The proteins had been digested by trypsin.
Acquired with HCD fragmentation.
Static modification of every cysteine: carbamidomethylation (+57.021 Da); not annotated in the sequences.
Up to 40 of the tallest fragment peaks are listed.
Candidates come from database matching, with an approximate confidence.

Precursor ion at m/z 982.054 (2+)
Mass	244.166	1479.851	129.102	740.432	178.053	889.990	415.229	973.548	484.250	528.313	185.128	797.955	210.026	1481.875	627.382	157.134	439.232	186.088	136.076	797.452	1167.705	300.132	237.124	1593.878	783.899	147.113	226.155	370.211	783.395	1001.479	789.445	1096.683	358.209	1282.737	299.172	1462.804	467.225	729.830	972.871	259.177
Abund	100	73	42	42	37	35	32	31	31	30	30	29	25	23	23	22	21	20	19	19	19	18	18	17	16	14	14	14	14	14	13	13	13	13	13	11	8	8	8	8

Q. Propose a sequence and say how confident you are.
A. ALGQNPTNAEVLKVLGNPK (prob. 0.99)

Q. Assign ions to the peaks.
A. 244.166 (y(2)); 1479.851 (y(14)); 129.102 (y(1)-18); 740.432 (y(14)^2+); 889.990 (y(17)^2+); 415.229 (y(4)); 973.548 (precursor-17^2+); 484.250 (b(5)); 528.313 (y(5)); 185.128 (b(2)); 797.955 (y(15)^2+ 13C); 627.382 (y(6)); 157.134 (a(2)); 186.088 (int. GQ); 797.452 (y(15)^2+); 1167.705 (y(11)); 300.132 (int. GQN); 1593.878 (y(15)); 147.113 (y(1)); 226.155 (y(2)-18); 370.211 (b(4)); 1096.683 (y(10)); 358.209 (y(3)); 299.172 (int. LGQ); 1462.804 (y(14)-17); 467.225 (b(5)-17)

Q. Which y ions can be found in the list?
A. y1, y2, y3, y4, y5, y6, y10, y11, y14, y15 and y17.

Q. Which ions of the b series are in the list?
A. b2, b4 and b5.

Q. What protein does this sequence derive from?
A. Myosin light chain 6B (MYL6B, P14649), residues 95 to 113; it is shared, with other genes numbering 1.

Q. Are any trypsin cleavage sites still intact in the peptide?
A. Total missed: 1 (after K13).